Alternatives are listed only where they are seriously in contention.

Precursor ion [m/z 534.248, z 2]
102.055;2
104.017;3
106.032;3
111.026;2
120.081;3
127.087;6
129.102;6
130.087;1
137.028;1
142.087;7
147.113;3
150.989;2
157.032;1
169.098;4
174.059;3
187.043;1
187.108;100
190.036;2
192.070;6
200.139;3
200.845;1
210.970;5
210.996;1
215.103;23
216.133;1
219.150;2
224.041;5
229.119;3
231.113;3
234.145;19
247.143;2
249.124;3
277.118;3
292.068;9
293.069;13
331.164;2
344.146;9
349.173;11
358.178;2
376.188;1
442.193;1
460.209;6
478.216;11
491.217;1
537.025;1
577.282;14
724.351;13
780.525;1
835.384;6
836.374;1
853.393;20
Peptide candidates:
  DVEFVEDSK - confident
Modified residues: none; Monoisotopic mass: 1066.4819 Da; Intensity explained: 76%; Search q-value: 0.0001; Source protein: Small ribosomal subunit protein uS8 (rpsH, P12879); Position in protein: 48-56; Taxon: Bacillus subtilis; Neutral mass: 1066.481 Da; Stretches of unproven order: D1-V2
Identified fragments: 102.06 E immonium, 120.08 F immonium, 129.10 y1-H2O, 130.09 y1-NH3, 147.11 y1, 187.11 a2, 215.10 b2, 216.13 y2-H2O, 219.15 FV-CO internal, 229.12 VE internal, 234.15 y2, 247.14 FV internal, 249.12 EF-CO internal, 277.12 EF internal, 331.16 y3-H2O, 344.15 b3, 349.17 y3, 358.18 VEF-H2O internal, 376.19 VEF internal, 460.21 y4-H2O, 478.22 y4, 491.22 b4, 577.28 y5, 724.35 y6, 835.38 y7-H2O, 836.37 y7-NH3, 853.39 y7

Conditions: Taxonomy: Bacillus subtilis subsp. subtilis str. 168. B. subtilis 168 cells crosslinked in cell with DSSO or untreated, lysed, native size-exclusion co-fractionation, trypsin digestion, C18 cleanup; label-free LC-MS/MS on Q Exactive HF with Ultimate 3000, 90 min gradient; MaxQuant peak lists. Experimental condition: strain: 168. The digesting enzyme was trypsin.